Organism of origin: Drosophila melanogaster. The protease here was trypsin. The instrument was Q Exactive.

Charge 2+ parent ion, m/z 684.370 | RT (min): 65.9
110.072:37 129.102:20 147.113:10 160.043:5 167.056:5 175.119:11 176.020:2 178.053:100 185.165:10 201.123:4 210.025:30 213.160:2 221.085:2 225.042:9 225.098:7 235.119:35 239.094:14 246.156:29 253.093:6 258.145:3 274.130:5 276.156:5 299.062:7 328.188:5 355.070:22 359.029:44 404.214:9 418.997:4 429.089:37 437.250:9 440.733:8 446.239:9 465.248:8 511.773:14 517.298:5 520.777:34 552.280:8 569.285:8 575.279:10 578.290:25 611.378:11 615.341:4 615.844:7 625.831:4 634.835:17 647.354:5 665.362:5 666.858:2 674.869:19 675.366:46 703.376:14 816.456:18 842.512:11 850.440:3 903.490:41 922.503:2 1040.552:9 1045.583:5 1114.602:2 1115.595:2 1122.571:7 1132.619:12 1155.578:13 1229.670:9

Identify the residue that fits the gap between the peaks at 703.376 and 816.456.
gap=113.080; residue=leucine or isoleucine (L/I); residue mass=113.084

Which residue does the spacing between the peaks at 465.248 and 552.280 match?
The gap amounts to 87.032; the matching residue is serine (S) at residue mass 87.032.

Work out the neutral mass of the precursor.
It comes to 1366.725 Da, via (m/z − 1.00728) × 2.

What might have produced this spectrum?
#1 VLDHSLKEAEAR 99%

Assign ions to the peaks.
110.072 is Imm-H; 175.119 is y(1); 185.165 is a(2); 201.123 is SL internal; 213.160 is b(2); 225.098 is HS internal; 246.156 is y(2); 253.093 is DH internal; 258.145 is KE internal; 328.188 is b(3); 437.250 is a(4); 446.239 is y(4); 465.248 is b(4); 511.773 is y(9)-H2O++; 520.777 is y(9)++; 552.280 is b(5); 569.285 is y(10)-H2O++; 575.279 is y(5); 578.290 is y(10)++; 625.831 is y(11)-H2O++; 634.835 is y(11)++; 647.354 is b(6)-H2O; 665.362 is b(6); 675.366 is precursor-H2O++; 703.376 is y(6); 816.456 is y(7); 903.490 is y(8); 922.503 is b(8); 1040.552 is y(9); 1122.571 is b(10); 1155.578 is y(10)
Further peaks fit a co-eluting peptide: HPSSTVQILGAEK, charge 2, m/z 683.87; its peaks: 147.113 is y(1); 235.119 is b(2); 276.156 is y(2); 404.214 is y(4); 517.298 is y(5); 850.440 is b(8); 1132.619 is y(11); 1229.670 is y(12)